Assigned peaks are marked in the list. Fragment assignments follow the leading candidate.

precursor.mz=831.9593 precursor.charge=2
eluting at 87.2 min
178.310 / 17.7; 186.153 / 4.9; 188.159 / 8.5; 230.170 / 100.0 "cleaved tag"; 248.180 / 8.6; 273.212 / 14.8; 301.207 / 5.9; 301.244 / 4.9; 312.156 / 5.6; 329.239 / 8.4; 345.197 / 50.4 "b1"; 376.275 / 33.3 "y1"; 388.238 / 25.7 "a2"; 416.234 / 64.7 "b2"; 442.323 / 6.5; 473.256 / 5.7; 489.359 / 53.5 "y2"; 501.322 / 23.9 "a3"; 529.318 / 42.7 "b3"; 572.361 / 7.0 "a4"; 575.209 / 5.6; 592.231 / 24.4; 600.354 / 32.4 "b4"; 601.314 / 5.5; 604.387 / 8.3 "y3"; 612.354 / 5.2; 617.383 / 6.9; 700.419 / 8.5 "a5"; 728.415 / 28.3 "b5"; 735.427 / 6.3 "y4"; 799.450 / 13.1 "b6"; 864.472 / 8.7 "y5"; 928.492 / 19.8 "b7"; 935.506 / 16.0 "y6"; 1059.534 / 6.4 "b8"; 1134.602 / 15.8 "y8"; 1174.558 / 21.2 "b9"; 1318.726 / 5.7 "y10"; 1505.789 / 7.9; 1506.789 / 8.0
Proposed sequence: [TMT6plex]-DAIAQAEMDLK[TMT6plex] (prob. 99%)
Modifications: a TMT 6/10/11-plex tag on the N-terminus and a TMT 6/10/11-plex tag on K11
Mass error: -1.4 ppm
Matched intensity: 79%
Cleavages seen: 10 of 10
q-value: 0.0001
Precursor neutral mass: 1661.904 Da
Order not shown by the fragments: none

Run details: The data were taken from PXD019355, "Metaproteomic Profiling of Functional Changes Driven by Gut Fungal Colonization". The sample comes from Mus musculus. Jejunal tissue lysed by bead-beating, trypsin digested, TMT 6-plex labelled, C18 nanoLC 120 min gradient, Orbitrap Fusion Lumos with MS2 and MS3 (SPS) acquisition. Proteolytic enzyme: trypsin. Instrument and fragmentation method: Orbitrap Fusion Lumos, HCD.